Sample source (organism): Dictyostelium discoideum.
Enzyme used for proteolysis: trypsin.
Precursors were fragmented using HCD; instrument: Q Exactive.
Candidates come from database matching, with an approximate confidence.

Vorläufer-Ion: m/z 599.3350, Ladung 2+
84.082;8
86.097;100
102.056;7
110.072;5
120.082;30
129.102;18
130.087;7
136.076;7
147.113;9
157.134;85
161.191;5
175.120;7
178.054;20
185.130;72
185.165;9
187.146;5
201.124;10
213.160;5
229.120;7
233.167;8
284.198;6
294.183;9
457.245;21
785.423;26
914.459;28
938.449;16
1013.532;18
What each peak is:
mz,ion
84.082,imm K-NH3
86.097,imm L/I
102.056,imm E
120.082,imm F
129.102,y1-H2O
130.087,y1-NH3
136.076,imm Y
147.113,y1
157.134,a2
185.130,b2
185.165,LV-CO internal
201.124,VE-CO internal
213.160,LV internal
229.120,VE internal
284.198,b3
294.183,y2
457.245,y3
785.423,y7
914.459,y8
1013.532,y9
Likeliest peptide: ALVEGTGIYFK (0.99)
Precursor mass error: +9.4 ppm
Share of listed intensity explained: 88%
Cleavages seen: 6 of 10
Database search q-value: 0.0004
Protein match: Uncharacterized protein (DDB_G0283783, Q54QL3)
Position in protein: 110-120
Taxon: Dictyostelium discoideum
Measured neutral mass: 1196.655 Da